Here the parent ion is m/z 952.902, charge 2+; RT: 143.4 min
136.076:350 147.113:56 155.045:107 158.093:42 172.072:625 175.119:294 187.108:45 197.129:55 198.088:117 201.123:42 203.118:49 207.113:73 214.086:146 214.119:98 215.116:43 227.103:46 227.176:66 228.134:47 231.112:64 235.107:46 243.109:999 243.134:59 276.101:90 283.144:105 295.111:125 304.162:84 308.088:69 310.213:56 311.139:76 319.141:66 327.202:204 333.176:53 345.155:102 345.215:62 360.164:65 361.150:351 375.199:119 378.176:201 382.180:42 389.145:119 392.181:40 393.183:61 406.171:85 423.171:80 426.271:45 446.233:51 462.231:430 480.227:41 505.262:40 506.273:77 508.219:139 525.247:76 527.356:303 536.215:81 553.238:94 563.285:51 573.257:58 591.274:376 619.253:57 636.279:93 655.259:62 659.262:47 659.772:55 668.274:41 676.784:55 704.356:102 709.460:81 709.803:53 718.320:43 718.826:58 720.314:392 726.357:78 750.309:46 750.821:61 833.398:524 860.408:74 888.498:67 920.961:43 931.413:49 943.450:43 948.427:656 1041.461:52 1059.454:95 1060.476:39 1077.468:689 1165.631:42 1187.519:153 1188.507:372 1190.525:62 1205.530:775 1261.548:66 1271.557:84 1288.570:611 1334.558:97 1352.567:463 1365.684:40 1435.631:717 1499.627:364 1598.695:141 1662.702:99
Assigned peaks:
175.119 y1
304.162 y2
375.199 y3
462.231 y4
591.274 y5
720.314 y6
833.398 y7
948.427 y8
1077.468 y9
1205.530 y10
1352.567 y11
676.784 y11^2
1499.627 y12
1662.702 y13
172.072 b2
243.109 b3
406.171 b4
553.238 b5
158.093 y1-NH3
573.257 y5-H2O
1059.454 y9-H2O
1187.519 y10-H2O
1188.507 y10-NH3
1288.570 y11-CH4SO
1334.558 y11-H2O
668.274 y11-NH3^2
1435.631 y12-CH4SO
1598.695 y13-CH4SO
155.045 b2-NH3
389.145 b4-NH3
536.215 b5-NH3
636.279 b6-CH4SO
215.116 a3
378.176 a4
525.247 a5
207.113 int(AY-CO)
235.107 int(AY)
243.134 int(LE)
276.101 int(M(ox)Q)
283.144 int(YF-CO)
295.111 int(FM(ox))
311.139 int(YF)
423.171 int(FM(ox)Q)
136.076 immonium Y
Best match: GNAYFM(ox)QEDLEESAER
P(correct): 0.99
Chemical formula: C79H117N21O32S; Explained intensity: 73%; Bonds covered: 14 of 15; Protein match: Sodium/potassium-transporting ATPase subunit beta (atp1b4, E7F9R1); Protein positions: 193-208; Protein's organism: Danio rerio; Measured neutral mass: 1903.789 Da; Residues whose order the peaks leave open: G1-N2

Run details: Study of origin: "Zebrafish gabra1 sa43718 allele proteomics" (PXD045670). Sample species: Danio rerio. Experimental condition: material: whole brain homogenate. Proteins were subjected to digestion with trypsin. Data were collected on Q Exactive.